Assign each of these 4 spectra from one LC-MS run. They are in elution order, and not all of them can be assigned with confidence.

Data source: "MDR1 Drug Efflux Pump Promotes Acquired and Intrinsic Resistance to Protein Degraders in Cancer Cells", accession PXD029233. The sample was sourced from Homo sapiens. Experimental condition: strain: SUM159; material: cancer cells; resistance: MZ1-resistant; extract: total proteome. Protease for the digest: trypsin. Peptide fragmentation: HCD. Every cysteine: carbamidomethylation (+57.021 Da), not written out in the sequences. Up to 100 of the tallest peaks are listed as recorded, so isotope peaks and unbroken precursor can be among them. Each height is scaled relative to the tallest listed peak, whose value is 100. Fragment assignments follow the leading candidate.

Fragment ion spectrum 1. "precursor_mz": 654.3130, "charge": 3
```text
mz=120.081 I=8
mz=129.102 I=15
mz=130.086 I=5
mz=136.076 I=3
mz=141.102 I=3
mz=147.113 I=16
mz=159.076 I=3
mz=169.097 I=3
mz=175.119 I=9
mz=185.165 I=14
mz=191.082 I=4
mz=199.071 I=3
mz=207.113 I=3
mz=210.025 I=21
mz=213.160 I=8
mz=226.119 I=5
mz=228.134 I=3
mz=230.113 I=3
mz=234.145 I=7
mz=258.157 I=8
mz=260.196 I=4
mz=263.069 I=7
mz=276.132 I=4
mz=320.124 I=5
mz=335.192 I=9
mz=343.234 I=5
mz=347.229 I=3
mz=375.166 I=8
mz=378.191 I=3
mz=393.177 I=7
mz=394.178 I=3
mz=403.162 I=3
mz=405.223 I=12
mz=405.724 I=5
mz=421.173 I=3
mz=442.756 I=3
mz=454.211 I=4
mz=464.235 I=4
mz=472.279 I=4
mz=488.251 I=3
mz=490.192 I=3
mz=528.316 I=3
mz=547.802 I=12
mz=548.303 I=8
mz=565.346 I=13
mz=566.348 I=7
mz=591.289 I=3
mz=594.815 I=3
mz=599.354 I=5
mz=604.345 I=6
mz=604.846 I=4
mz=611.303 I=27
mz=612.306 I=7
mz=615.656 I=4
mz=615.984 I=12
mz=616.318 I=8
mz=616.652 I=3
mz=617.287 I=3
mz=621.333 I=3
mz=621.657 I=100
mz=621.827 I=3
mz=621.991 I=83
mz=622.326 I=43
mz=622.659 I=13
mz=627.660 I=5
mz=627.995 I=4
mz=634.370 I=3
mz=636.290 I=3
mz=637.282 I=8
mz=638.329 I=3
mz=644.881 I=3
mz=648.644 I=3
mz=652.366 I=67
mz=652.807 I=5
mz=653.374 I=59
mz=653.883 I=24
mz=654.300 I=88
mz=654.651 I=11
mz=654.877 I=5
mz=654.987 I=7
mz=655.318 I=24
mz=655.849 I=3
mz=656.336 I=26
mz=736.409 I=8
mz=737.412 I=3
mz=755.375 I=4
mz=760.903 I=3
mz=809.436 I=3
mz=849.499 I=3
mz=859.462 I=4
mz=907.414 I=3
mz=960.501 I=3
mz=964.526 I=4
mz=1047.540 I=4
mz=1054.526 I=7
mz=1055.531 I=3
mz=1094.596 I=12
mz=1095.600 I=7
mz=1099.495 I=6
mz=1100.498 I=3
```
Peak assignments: none made
Peptide: not identified
Some peaks fit a peptide that may have been co-isolated: VLSGTIHAGQPVK, 2+, precursor 653.88. Ions: y1 147.113, b2 213.160, y3 343.234, y5 528.316, y6 599.354, y7 736.409, y8 849.499, b10 964.526, y11 1094.596

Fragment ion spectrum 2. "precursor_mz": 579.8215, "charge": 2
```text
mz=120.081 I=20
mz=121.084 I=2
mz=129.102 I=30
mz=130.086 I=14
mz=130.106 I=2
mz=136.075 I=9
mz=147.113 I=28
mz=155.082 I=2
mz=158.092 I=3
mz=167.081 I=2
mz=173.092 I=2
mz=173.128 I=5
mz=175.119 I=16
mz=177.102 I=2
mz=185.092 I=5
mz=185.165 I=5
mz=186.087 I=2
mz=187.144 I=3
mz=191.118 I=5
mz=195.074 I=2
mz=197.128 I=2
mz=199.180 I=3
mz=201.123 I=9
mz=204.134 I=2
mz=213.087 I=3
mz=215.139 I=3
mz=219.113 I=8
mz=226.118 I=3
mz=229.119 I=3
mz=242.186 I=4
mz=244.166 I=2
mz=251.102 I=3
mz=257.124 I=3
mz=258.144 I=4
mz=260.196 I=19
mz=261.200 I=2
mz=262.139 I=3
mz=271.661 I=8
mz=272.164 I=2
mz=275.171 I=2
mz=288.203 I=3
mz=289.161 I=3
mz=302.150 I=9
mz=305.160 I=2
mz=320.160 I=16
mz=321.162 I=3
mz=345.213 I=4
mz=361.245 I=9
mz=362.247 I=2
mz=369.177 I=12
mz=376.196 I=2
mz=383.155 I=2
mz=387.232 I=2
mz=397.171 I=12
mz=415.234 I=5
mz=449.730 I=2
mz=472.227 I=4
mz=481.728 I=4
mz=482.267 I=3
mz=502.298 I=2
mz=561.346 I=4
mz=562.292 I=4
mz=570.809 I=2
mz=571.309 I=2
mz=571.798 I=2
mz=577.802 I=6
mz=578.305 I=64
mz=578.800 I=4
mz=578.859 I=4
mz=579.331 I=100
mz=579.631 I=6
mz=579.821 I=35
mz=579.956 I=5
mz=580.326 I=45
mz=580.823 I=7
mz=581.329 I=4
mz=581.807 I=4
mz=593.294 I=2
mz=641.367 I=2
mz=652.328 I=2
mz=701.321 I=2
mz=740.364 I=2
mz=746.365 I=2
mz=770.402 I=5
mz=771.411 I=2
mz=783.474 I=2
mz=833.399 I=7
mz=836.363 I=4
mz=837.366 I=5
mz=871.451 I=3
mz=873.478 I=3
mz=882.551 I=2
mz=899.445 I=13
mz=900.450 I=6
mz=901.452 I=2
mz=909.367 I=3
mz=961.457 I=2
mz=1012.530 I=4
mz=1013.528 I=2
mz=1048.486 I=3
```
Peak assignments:
| m/z | ion |
|---|---|
| 129.102 | y1-H2O |
| 130.086 | y1-NH3 |
| 130.106 | y1-H2O M+1 |
| 147.113 | y1 |
| 242.186 | y2-H2O |
| 260.196 | y2 |
| 261.200 | y2 M+1 |
| 579.821 | parent++ |
| 580.326 | parent++ M+1 |
| 580.823 | parent++ M+2 |
| 581.329 | parent++ M+3 |
| 770.402 | b6 |
| 771.411 | b6 M+1 |
| 871.451 | a7 |
| 899.445 | b7 |
| 900.450 | b7 M+1 |
| 901.452 | b7 M+2 |
| 1012.530 | b8 |
| 1013.528 | b8 M+1 |
Peptide: LREEIEELK (confidence 70%)

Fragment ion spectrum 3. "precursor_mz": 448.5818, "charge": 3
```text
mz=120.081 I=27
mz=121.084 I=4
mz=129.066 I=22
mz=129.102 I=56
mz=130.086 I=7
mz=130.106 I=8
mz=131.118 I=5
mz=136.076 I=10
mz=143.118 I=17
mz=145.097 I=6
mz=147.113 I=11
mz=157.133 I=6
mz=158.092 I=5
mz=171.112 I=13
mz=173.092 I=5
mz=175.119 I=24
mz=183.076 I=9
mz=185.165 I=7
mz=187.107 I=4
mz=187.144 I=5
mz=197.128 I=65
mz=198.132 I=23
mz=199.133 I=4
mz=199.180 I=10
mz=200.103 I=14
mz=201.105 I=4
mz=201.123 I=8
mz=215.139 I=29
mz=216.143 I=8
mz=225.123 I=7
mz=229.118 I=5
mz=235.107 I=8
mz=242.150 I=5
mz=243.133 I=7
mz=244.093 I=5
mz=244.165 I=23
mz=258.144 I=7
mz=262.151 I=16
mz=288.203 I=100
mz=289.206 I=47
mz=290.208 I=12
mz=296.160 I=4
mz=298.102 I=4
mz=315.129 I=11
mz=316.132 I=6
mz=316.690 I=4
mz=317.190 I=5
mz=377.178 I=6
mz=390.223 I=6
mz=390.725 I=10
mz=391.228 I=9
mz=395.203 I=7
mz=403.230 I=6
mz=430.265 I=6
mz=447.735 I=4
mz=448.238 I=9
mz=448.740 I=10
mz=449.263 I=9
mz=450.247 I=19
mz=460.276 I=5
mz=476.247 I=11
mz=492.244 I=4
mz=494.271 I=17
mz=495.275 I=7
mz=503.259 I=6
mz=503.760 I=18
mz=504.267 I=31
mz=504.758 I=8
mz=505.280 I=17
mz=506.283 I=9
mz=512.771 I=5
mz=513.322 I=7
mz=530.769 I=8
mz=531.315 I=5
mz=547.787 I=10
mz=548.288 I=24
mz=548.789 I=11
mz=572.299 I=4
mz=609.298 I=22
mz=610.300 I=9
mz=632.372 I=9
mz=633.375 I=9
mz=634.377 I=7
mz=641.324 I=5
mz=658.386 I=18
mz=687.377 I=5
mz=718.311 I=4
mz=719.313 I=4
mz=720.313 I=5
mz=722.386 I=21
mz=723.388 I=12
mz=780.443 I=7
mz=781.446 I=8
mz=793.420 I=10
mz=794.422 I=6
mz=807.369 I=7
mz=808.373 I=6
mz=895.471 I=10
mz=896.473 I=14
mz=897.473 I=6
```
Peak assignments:
| m/z | ion |
|---|---|
| 129.102 | y1-H2O |
| 130.086 | y1-NH3 |
| 130.106 | y1-H2O M+1 |
| 147.113 | y1 |
| 244.165 | y2 |
| 430.265 | y4 |
| 492.244 | b9-H2O++ |
Peptide: VKM[Oxidation]PDVDISVPK (confidence 65%)

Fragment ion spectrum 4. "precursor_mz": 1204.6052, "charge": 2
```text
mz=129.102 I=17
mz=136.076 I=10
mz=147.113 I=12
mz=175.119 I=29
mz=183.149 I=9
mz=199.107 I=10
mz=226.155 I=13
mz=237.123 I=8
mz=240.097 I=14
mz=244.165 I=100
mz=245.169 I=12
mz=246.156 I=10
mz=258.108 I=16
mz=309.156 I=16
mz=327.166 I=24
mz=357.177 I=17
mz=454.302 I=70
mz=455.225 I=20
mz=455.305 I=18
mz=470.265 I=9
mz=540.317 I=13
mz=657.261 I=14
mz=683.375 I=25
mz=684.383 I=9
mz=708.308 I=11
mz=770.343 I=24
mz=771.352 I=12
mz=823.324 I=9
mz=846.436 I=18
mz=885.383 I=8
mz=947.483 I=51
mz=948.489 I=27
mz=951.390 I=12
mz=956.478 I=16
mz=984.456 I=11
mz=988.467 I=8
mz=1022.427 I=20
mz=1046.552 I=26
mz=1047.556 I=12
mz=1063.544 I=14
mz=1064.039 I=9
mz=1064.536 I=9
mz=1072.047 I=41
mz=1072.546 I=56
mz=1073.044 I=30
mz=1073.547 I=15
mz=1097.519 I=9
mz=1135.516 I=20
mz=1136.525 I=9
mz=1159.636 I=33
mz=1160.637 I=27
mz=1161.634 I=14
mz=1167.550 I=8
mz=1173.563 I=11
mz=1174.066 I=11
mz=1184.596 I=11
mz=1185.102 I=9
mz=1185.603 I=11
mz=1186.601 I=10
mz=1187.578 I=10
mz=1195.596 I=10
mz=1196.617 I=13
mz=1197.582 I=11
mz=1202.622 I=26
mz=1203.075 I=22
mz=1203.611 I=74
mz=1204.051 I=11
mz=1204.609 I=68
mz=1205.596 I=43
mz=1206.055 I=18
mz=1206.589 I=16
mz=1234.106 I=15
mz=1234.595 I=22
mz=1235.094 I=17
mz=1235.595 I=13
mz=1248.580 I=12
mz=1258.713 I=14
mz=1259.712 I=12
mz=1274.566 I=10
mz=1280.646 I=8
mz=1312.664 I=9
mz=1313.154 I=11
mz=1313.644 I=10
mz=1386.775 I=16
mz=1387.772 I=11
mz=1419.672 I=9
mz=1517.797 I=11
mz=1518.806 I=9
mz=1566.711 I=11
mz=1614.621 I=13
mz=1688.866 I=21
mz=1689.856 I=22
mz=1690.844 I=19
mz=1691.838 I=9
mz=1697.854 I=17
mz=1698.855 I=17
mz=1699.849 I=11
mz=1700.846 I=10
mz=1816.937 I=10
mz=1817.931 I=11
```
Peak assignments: none made
Peptide: no confident match